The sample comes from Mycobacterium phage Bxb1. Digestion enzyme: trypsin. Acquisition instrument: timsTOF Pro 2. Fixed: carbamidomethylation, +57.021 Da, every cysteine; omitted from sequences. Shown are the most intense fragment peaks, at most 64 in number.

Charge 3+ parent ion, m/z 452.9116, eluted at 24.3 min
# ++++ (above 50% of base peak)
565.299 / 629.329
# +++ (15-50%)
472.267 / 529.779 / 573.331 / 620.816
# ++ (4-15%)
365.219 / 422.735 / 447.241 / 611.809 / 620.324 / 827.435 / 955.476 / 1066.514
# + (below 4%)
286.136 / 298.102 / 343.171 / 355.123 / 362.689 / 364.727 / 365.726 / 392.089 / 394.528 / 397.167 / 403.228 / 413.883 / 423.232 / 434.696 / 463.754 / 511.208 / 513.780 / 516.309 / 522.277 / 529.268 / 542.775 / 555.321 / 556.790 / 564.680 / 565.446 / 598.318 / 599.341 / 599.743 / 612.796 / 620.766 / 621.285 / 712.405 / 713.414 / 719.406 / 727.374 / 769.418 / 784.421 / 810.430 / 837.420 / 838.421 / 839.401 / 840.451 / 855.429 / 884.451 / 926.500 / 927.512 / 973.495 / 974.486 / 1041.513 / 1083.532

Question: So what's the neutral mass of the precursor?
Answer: Result 1355.713 Da; calc: (m/z − 1.00728) × 3.

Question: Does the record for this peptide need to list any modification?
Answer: No reportable modification.

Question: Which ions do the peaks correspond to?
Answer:
mz,ion
403.23,y_3
516.31,y_4
573.33,y_5
365.22,y_6^2+
422.74,y_7^2+
472.27,y_8^2+
529.78,y_9^2+
565.30,y_10^2+
629.33,y_11^2+
555.32,y_5-H2O
712.41,y_6-NH3
827.44,y_7-NH3
926.50,y_8-NH3
463.75,y_8-NH3^2+
556.79,y_10-NH3^2+
620.32,y_11-H2O^2+
620.82,y_11-NH3^2+
397.17,b_4-NH3
286.14,internal ADV

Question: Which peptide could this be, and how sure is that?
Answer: VQADVDRGLLDR, very strong

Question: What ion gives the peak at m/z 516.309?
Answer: m/z 516.309: y_4, the last 4 residues (LLDR), charge 1+.

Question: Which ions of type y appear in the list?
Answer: y3, y4, y5, y6, y7, y8, y9, y10 and y11.

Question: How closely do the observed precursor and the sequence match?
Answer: Calculated m/z: 452.9125; error: -2.0 ppm.

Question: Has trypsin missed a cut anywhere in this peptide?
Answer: 1, after R7.